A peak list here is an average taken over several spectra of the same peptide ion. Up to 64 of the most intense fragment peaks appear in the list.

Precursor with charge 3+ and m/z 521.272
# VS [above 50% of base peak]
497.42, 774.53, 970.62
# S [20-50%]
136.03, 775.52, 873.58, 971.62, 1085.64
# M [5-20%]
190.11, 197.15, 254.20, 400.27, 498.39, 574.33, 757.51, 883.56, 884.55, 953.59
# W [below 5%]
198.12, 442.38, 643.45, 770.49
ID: DFTLDPVNYPRPK [99%]
Theoretical neutral mass: 1560.7936 Da | Cleavages seen: 6 of 12 | Residues whose order the peaks leave open: D1-L4, N8-Y9, R11-K13
Labelled peaks:
136.03: imm(Y)
400.27: y3
497.42: y4
498.39: y4 M+1
574.33: b5-H2O
643.45: y5-NH3
757.51: y6-NH3
770.49: b7-H2O
774.53: y6
775.52: y6 M+1
873.58: y7
884.55: b8-H2O
953.59: y8-NH3
970.62: y8
971.62: y8 M+1
1085.64: y9

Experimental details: The sample material stems from Zea mays. The technique used to fragment the peptides was HCD. Fragments were measured at unit resolution, so match them within 0.5 m/z.